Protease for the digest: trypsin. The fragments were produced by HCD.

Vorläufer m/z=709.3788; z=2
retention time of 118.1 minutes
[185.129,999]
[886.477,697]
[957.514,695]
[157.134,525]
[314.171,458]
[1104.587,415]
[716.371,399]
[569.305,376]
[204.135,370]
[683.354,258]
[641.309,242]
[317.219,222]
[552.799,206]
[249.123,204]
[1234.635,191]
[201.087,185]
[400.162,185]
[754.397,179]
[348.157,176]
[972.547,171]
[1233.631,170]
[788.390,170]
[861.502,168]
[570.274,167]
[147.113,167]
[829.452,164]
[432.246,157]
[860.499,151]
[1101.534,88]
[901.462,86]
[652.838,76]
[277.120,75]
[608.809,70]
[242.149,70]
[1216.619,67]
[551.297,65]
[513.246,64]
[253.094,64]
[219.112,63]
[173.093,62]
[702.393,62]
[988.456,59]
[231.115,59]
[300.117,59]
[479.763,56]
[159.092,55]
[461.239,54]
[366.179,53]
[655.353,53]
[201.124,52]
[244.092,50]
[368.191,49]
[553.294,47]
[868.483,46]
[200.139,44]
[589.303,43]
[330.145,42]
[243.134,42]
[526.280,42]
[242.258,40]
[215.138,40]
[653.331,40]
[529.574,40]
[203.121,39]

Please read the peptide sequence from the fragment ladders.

Precursor neutral mass is 1416.743 Da (m/z 709.3788, charge state 2+).

y ions: C-terminus first, starting mass water plus a proton (19.018):
y1 147.113: +128.095 = K
y2 204.135: +57.022 = G
y3 317.219: +113.084 = L/I
y4 432.246: +115.027 = D
y5 569.305: +137.059 = H
y6 716.371: +147.066 = F
y7 829.452: +113.081 = L/I
y8 886.477: +57.025 = G
y9 957.514: +71.037 = A
y10 1104.587: +147.073 = F
y11 1233.631: +129.044 = E
From the last y ion up to MH+: 184.12 = a gap consistent with A + L/I

b ladder, read from the N-terminal end, beginning with a proton (1.007):
b2 185.129: +184.122 = a gap consistent with A + L/I
b3 314.171: +129.042 = E
b4 461.239: +147.068 = F
b(n) 589.303: +128.064 = a gap consistent with Q, or A + G
b(n) 702.393: +113.090 = L/I
b(n) 1101.534: +399.141 = a gap (residues unknown)
Spacing between the final b ion and MH+ minus water: 298.21 = a gap (residues unknown)

So far the sequence reads {184.122}EFAGLFHDLGK, with masses in place of the unread parts. Read L as L or I.

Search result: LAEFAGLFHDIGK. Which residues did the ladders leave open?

LA accounts for the 184.122 gap (calc. 184.121).
The whole peptide comes to 1416.740 Da, against 1416.743 measured.

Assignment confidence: 99%
Annotated peaks:
y1	147.113
a2	157.134
int(AE-CO)	173.093
b2	185.129
int(AE)	201.087
y2	204.135
int(FA)	219.112
int(AGL)	242.149
int(EF-CO)	249.123
int(HD)	253.094
int(EF)	277.120
b3	314.171
y3	317.219
int(AEF-H2O)	330.145
int(AEF)	348.157
int(HDI)	366.179
int(FHD)	400.162
y4	432.246
b4	461.239
int(LFHD)	513.246
y5-H2O	551.297
y10^2	552.799
y5	569.305
b6	589.303
y11-NH3^2	608.809
y12^2	652.838
b7	702.393
y6	716.371
y7	829.452
y8-H2O	868.483
y8	886.477
y9	957.514
b10	1101.534
y10	1104.587
y11-NH3	1216.619
y11	1233.631
y11 isotope	1234.635